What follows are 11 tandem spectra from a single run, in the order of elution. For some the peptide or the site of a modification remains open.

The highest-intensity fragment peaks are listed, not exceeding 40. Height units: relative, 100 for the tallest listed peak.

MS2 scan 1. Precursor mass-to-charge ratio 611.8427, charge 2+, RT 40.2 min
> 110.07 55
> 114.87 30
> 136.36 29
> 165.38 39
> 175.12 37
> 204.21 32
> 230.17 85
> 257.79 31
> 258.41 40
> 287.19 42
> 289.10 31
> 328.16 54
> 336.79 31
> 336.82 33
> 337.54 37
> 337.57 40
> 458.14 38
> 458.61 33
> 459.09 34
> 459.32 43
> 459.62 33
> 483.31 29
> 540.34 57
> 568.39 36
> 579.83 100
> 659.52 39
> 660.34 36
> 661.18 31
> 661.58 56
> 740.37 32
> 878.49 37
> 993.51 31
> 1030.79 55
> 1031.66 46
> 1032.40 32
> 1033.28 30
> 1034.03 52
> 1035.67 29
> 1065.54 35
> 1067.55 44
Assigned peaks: nothing assigned
Peptide candidates: unidentified

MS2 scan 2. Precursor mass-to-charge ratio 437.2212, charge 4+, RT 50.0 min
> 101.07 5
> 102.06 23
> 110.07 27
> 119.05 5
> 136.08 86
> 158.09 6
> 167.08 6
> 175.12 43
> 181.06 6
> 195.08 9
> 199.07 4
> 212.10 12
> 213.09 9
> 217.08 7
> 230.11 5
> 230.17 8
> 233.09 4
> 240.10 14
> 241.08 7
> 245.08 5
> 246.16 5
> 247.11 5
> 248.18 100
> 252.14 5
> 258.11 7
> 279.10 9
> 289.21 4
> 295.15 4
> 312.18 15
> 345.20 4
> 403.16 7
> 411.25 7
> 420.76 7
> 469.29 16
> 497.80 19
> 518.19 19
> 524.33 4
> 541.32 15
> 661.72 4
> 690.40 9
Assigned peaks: nothing assigned
Peptide candidates: no confident match

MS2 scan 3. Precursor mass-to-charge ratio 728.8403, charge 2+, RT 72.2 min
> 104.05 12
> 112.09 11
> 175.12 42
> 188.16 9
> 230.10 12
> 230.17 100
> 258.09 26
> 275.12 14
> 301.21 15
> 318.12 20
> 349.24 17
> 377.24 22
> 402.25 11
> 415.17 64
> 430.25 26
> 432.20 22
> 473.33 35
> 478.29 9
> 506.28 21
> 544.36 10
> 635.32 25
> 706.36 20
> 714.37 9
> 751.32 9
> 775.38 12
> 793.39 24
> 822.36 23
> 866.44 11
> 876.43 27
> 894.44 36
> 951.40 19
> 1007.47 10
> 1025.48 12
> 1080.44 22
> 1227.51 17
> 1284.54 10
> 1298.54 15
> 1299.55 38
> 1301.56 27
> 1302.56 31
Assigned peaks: 175.12 -> y1 +R, 432.20 -> y3 +PC(cam), 751.32 -> y6 +STM, 822.36 -> y7 +A, 951.40 -> y8 +E, 1080.44 -> y9 +E, 377.24 -> b1 +(tmt)-F, 506.28 -> b2 +E, 635.32 -> b3 +E, 706.36 -> b4 +A, 793.39 -> b5 +S, 894.44 -> b6 +T, 1025.48 -> b7 +M, 318.12 -> y2-17, 415.17 -> y3-17, 775.38 -> b5-18, 876.43 -> b6-18, 1007.47 -> b7-18, 349.24 -> a1, 478.29 -> a2, 866.44 -> a6, 230.10 -> PC(cam)-28 internal, 258.09 -> PC(cam) internal, 104.05 -> imm(M), 112.09 -> imm(R-17), 230.17 -> tag ion
Peptide candidates:
#1 (tmt)-FEEASTMPC(cam)R [confident]
Theoretical neutral mass: 1455.6689 Da
Precursor error: -2.0 ppm
Order not fixed by the main ion series: P8-C9

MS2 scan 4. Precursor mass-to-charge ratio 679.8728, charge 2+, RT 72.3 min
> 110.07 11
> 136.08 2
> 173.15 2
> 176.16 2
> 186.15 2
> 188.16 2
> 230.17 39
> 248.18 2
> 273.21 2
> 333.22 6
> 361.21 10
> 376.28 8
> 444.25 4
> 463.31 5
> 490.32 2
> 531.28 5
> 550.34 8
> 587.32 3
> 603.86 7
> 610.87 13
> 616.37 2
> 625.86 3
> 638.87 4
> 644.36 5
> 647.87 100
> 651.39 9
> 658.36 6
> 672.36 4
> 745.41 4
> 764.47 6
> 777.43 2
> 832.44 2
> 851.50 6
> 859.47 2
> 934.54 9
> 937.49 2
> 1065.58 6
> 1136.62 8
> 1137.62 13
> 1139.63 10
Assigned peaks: 376.28 -> y1 +K(tmt), 463.31 -> y2 +S, 550.34 -> y3 +S, 651.39 -> y4 +T, 764.47 -> y5 +L, 851.50 -> y6 +S, 361.21 -> b1 +(tmt)-M, 934.54 -> y7-64, 444.25 -> b2-64, 531.28 -> b3-64, 644.36 -> b4-64, 745.41 -> b5-64, 832.44 -> b6-64, 333.22 -> a1, 647.87 -> precursor-64^2+, 230.17 -> tag ion
Peptide candidates:
#1 (tmt)-MM(ox)SLTSSK(tmt) [fairly confident]
Theoretical neutral mass: 1357.7351 Da
Precursor error: -3.0 ppm
Order not fixed by the main ion series: none

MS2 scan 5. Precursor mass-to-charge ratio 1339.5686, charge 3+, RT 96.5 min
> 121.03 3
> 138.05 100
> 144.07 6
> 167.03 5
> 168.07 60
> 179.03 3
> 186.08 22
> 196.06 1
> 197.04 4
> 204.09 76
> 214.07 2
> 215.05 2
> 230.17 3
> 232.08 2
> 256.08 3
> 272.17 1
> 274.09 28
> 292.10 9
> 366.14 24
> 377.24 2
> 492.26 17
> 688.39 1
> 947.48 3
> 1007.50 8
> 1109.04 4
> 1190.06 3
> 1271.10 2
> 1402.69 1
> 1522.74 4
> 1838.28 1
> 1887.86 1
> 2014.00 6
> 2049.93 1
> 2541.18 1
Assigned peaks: nothing assigned
Peptide candidates: unidentified

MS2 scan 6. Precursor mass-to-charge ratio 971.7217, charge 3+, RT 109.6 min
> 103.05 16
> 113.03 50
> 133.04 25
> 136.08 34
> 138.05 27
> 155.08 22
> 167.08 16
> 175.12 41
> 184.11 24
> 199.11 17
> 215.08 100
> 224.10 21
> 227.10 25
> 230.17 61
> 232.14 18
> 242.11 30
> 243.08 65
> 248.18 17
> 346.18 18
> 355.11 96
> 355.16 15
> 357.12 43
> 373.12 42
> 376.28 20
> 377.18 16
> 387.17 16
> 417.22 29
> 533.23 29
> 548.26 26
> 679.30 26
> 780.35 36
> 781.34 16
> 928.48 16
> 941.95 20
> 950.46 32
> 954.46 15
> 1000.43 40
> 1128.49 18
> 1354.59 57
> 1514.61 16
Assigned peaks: nothing assigned
Peptide candidates: no peptide assigned

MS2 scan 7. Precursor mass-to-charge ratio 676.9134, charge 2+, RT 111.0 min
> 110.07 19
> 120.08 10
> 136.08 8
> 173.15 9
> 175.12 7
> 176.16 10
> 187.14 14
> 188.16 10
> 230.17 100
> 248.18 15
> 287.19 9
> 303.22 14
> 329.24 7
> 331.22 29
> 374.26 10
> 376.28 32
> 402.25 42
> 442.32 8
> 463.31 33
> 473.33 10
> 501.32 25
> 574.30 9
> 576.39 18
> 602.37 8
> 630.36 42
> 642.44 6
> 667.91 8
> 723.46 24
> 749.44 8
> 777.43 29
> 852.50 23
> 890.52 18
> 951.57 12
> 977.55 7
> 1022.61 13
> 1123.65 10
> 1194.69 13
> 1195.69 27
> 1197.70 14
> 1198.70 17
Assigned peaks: 376.28 -> y1 +K(tmt), 463.31 -> y2 +S, 576.39 -> y3 +L, 723.46 -> y4 +F, 852.50 -> y5 +E, 951.57 -> y6 +V, 1022.61 -> y7 +A, 331.22 -> b1 +(tmt)-T, 402.25 -> b2 +A, 501.32 -> b3 +V, 630.36 -> b4 +E, 777.43 -> b5 +F, 890.52 -> b6 +L, 977.55 -> b7 +S, 303.22 -> a1, 374.26 -> a2, 473.33 -> a3, 602.37 -> a4, 749.44 -> a5, 667.91 -> precursor-18^2+, 120.08 -> imm(F), 230.17 -> tag ion
Peptide candidates:
#1 (tmt)-TAVEFLSK(tmt) [confident]
Theoretical neutral mass: 1351.8117 Da
Precursor error: +0.4 ppm
Order not fixed by the main ion series: none

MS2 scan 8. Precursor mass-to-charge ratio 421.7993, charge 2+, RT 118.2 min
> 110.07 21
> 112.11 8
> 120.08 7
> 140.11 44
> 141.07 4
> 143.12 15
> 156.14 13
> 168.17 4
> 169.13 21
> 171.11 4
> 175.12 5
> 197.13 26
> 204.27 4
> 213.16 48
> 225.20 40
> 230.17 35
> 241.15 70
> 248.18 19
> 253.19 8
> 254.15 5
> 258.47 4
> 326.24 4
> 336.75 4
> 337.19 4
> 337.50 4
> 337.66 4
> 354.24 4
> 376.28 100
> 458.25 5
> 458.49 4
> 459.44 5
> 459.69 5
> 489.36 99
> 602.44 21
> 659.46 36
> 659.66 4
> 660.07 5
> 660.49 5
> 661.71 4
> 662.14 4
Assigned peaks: nothing assigned
Peptide candidates: none found

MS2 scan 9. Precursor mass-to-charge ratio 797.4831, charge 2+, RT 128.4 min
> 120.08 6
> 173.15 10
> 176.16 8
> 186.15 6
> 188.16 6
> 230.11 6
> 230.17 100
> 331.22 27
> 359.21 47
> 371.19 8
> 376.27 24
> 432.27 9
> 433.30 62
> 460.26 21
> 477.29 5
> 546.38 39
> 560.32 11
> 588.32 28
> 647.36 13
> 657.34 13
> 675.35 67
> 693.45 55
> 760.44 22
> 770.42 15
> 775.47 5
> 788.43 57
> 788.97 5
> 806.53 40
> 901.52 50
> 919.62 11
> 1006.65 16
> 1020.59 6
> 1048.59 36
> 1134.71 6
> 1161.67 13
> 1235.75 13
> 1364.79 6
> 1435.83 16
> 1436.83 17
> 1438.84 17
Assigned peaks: 376.27 -> y1 +K(tmt), 433.30 -> y2 +G, 546.38 -> y3 +I, 1235.75 -> y7, 359.21 -> b1 +(tmt)-E, 1048.59 -> b5, 1161.67 -> b6 +I, 331.22 -> a1, 1020.59 -> a5, 788.97 -> precursor-17^2+, 230.17 -> tag ion
Peptide candidates:
#1 (tmt)-EM(ox)K(tmt)NAIGK(tmt) [tentative]

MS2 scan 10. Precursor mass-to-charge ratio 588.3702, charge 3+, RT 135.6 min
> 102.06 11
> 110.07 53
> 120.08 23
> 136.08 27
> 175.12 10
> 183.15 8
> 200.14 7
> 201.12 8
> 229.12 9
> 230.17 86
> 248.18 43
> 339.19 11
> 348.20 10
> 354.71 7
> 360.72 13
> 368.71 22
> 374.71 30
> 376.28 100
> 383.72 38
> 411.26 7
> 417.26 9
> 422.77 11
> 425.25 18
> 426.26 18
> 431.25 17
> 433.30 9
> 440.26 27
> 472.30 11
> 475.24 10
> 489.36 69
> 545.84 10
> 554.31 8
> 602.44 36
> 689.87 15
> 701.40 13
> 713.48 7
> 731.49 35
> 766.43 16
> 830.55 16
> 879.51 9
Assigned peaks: nothing assigned
Peptide candidates: not identified

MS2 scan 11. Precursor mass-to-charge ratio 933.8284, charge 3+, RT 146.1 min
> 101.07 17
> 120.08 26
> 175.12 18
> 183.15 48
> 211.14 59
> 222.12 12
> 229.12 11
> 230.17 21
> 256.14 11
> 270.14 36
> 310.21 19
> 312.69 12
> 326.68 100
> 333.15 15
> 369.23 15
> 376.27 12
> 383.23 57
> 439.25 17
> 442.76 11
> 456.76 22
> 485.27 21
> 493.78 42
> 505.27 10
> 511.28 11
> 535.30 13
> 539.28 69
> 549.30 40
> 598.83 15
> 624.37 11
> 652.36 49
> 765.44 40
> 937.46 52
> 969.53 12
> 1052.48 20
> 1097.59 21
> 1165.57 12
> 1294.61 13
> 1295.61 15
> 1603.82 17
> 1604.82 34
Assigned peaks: 175.12 -> y1 +R, 505.27 -> y4 +TQT, 937.46 -> y8, 1052.48 -> y9 +D, 1165.57 -> y10 +I, 1294.61 -> y11 +E, 1603.82 -> y14 +PLV, 539.28 -> b3 +(tmt)-DGH, 270.14 -> b3^2+, 652.36 -> b4 +L, 326.68 -> b4^2+, 765.44 -> b5 +L, 383.23 -> b5^2+, 456.76 -> b6^2+ +F, 969.53 -> b7 +G, 485.27 -> b7^2+, 1097.59 -> b8 +Q, 549.30 -> b8^2+, 598.83 -> b9^2+ +V, 511.28 -> a3, 624.37 -> a4, 183.15 -> PL-28 internal, 211.14 -> PL internal, 229.12 -> VE internal, 310.21 -> VPL internal, 333.15 -> FGQ internal, 439.25 -> PLVE internal, 101.07 -> imm(Q), 120.08 -> imm(F), 230.17 -> tag ion, 1295.61 -> y11 13C
Peptide candidates:
#1 (tmt)-DGHLLFGQVPLVEIDGMMLTQTR [confident]
Theoretical neutral mass: 2798.4662 Da
Precursor error: -1.0 ppm
Order not fixed by the main ion series: D1-H3, P10-V12, G16-L19, T20-T22

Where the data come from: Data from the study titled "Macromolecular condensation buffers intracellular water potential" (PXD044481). The sample under study is from Mus musculus. Proteins were digested with trypsin. Data were collected with HCD fragmentation on Q Exactive.